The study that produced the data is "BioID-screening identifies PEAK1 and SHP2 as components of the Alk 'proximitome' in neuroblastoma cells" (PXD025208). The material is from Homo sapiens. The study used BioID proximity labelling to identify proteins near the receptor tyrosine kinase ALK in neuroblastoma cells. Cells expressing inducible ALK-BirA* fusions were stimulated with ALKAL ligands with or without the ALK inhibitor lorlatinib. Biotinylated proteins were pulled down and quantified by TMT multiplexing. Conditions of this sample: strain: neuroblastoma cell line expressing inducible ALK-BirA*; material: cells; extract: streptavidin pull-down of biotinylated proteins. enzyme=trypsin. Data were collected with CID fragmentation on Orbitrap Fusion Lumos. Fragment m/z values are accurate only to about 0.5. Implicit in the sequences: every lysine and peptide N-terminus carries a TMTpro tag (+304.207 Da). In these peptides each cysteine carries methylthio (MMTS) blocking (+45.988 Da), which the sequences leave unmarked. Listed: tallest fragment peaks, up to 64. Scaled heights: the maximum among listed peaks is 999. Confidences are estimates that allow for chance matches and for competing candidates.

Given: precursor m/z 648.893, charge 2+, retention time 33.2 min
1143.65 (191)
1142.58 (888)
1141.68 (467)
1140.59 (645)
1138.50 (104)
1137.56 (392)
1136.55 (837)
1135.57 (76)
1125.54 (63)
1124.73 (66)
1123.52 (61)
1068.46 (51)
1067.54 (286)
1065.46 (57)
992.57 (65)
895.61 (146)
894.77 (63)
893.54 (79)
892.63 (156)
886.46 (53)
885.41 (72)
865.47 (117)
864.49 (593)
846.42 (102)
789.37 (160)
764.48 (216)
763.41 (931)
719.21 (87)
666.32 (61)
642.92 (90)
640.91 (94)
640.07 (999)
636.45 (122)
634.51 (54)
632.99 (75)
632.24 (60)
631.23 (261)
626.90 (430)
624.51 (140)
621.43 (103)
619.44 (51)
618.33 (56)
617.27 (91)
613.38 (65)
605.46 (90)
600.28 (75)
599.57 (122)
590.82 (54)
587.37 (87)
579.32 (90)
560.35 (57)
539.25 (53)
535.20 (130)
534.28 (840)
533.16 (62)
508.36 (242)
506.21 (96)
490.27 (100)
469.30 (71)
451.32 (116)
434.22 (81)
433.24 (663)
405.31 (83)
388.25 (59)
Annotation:
- a1, 405.31
- b1, 433.24
- y1, 451.32
- y2-H2O, 490.27
- a2, 506.21
- y2, 508.36
- b2, 534.28
- b2 M+1, 535.20
- y3, 579.32
- b3-H2O, 613.38
- b3, 631.23
- b3 M+1, 632.24
- precursor-H2O++, 640.07
- y4, 666.32
- y5, 763.41
- y5 M+1, 764.48
- b5, 789.37
- b6, 846.42
- y6, 864.49
- y6 M+1, 865.47
Candidate: QTPSAGK
Reliability: very high
Not ruled out: nothing close
Matched intensity: 46%
Bond coverage: 6 of 6
Protein: Proliferation marker protein Ki-67 (MKI67, P46013)
Position in protein: 1774-1780
Species: Homo sapiens
Residues whose order the peaks leave open: none